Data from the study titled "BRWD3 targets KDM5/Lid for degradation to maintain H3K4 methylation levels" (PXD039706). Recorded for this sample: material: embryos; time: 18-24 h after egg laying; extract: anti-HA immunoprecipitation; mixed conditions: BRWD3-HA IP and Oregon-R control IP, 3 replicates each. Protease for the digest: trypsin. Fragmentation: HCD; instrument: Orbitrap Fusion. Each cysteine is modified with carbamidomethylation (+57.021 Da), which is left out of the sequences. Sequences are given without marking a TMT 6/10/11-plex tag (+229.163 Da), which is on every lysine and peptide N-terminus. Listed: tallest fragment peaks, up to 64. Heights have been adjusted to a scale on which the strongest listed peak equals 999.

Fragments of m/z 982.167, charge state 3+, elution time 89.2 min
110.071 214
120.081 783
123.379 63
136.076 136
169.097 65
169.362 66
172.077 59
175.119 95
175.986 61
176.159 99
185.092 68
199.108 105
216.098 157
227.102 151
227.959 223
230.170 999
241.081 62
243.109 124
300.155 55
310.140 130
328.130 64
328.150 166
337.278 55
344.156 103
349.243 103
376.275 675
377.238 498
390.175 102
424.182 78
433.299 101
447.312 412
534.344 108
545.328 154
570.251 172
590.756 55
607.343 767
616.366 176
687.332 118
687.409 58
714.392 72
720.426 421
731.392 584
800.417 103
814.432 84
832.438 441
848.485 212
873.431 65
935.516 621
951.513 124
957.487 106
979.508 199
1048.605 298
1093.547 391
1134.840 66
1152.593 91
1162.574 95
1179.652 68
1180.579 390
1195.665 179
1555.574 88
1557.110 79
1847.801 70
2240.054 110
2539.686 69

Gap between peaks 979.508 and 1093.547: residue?
Observed difference: 114.039. Matching residue: asparagine (N). Residue mass: 114.043.

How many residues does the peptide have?
The peptide is 22 residues long.

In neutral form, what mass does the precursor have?
The neutral mass is 2943.479 Da, from (m/z − 1.00728) × 3.

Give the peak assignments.
mz,ion
376.28,y1
447.31,y2
607.34,y3
720.43,y4
848.49,y5
935.52,y6
1048.61,y7
1195.67,y8
377.24,b1
545.33,b3
616.37,b4
731.39,b5
832.44,b6
979.51,b7
1093.55,b8
1180.58,b9
814.43,b6-H2O
1162.57,b9-H2O
349.24,a1
951.51,a7
1152.59,a9
169.10,int(PA)
185.09,int(SP)
199.11,int(PE-CO)
216.10,int(TN)
227.10,int(PE)
243.11,int(NQ)
310.14,int(PET-H2O)
328.15,int(PET)
344.16,int(TNQ)
390.18,int(NQF)
570.25,int(PETNQ)
120.08,imm(F)
230.17,cleaved tag

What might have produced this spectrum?
FPAADTFNSPETNQFLSQLCAK, probability 99%

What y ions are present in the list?
y1, y2, y3, y4, y5, y6, y7 and y8.

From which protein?
Lysine--tRNA ligase (Aats-lys-RC, G7H7Z0), residues 424 to 445 (other genes whose proteins hold it: 1).